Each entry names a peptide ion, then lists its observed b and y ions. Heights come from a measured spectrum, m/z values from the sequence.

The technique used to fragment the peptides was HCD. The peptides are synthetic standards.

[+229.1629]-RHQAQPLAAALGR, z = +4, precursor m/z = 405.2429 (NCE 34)
175.119/0.050 <y1> | 232.140/0.070 <y2> | 284.166/0.050 <b5^3> | 326.198/0.020 <b3^2>
345.224/0.110 <y3> | 361.717/0.090 <b4^2> | 416.262/0.140 <y4> | 425.249/0.040 <b10^3>
425.746/1.000 <b5^2> | 474.272/0.100 <b6^2> | 487.299/0.140 <y5> | 530.814/0.160 <b7^2>
558.336/0.180 <y6> | 566.333/0.130 <b8^2> | 601.851/0.040 <b9^2> | 850.484/0.010 <b5>

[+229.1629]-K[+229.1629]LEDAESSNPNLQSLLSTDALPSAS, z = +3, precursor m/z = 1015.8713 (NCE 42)
106.050/0.010 <y1> | 177.087/0.030 <y2> | 264.119/0.050 <y3> | 294.218/0.010 <b1^2>
350.760/0.010 <b2^2> | 361.172/0.360 <y4> | 415.281/0.030 <b3^2> | 472.794/0.280 <b4^2>
474.256/0.020 <y5> | 508.313/0.080 <b5^2> | 572.834/0.230 <b6^2> | 587.428/0.110 <b1>
616.350/0.180 <b7^2> | 659.866/0.210 <b8^2> | 700.512/0.040 <b2> | 716.888/1.000 <b9^2>
765.414/0.110 <b10^2> | 822.436/0.420 <b11^2> | 829.555/0.050 <b3> | 878.978/0.110 <b12^2>
943.007/0.020 <b13^2> | 944.582/0.210 <b4> | 986.523/0.020 <b14^2> | 1015.619/0.040 <b5>
1144.661/0.090 <b6> | 1231.693/0.040 <b7> | 1318.725/0.040 <b8> | 1432.768/0.150 <b9>
1643.864/0.020 <b11>

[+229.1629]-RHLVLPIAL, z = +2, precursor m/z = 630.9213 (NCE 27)
132.102/0.020 <y1> | 203.139/0.060 <y2> | 368.245/0.060 <b4^2> | 386.271/0.030 <b1>
413.276/0.260 <y4> | 424.787/0.310 <b5^2> | 473.313/0.250 <b6^2> | 526.360/0.100 <y5>
529.855/0.830 <b7^2> | 565.374/1.000 <b8^2> | 636.414/0.030 <b3> | 735.483/0.110 <b4>
848.567/0.280 <b5> | 1058.704/0.040 <b7>

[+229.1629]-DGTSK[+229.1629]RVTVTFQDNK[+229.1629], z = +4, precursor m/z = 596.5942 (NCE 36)
345.197/0.125 <b1> | 368.557/0.125 <b6^3> | 376.276/0.625 <y1> | 490.319/0.875 <y2>
501.968/0.375 <b10^3> | 550.991/0.250 <b11^3> | 593.677/0.750 <b12^3> | 605.346/1.000 <y3>
632.019/1.000 <b13^3> | 680.393/0.250 <y14^3> | 733.404/0.375 <y4> | 752.448/0.250 <b10^2>

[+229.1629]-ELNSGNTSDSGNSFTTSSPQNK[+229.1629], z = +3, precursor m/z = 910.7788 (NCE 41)
358.219/0.220 <y4^2> | 359.213/0.530 <b1> | 376.276/0.810 <y1> | 472.297/0.360 <b2>
490.319/0.570 <y2> | 586.340/0.430 <b3> | 618.377/0.200 <y3> | 673.372/0.260 <b4>
715.430/1.000 <y4> | 730.393/0.350 <b5> | 802.462/0.230 <y5> | 844.436/0.430 <b6>
889.494/0.170 <y6> | 945.484/0.200 <b7> | 990.542/0.140 <y7> | 1032.516/0.090 <b8>
1091.589/0.090 <y8> | 1147.543/0.240 <b9>

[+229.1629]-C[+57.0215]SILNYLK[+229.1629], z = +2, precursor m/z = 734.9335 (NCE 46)
376.276/0.630 <y1> | 390.201/0.680 <b1> | 477.233/1.000 <b2> | 489.360/0.240 <y2>
540.337/0.060 <y7^2> | 590.317/0.540 <b3> | 652.423/0.120 <y3> | 703.401/0.330 <b4>
766.466/0.120 <y4> | 817.444/0.440 <b5> | 879.550/0.060 <y5> | 980.507/0.060 <b6>

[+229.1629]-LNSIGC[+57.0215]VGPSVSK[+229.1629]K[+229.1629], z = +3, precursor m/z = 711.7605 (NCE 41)
343.254/0.460 <b1> | 367.270/0.030 <y2^2> | 376.276/0.500 <y1> | 410.786/0.110 <y3^2>
457.297/0.560 <b2> | 460.321/0.070 <y4^2> | 544.329/1.000 <b3> | 552.363/0.240 <y6^2>
580.874/0.440 <y7^2> | 630.408/0.170 <y8^2> | 657.413/0.400 <b4> | 710.423/0.060 <y9^2>
714.435/0.470 <b5> | 733.534/0.140 <y2> | 738.934/0.110 <y10^2> | 795.476/0.030 <y11^2>
820.566/0.380 <y3> | 838.992/0.030 <y12^2> | 874.465/0.590 <b6> | 879.503/0.030 <b13^2>
896.014/0.030 <y13^2> | 919.634/0.130 <y4> | 973.534/0.220 <b7> | 1030.555/0.200 <b8>
1103.719/0.220 <y6> | 1160.740/0.360 <y7> | 1214.640/0.050 <b10> | 1259.809/0.070 <y8>
1313.708/0.030 <b11> | 1419.839/0.030 <y9> | 1476.861/0.090 <y10>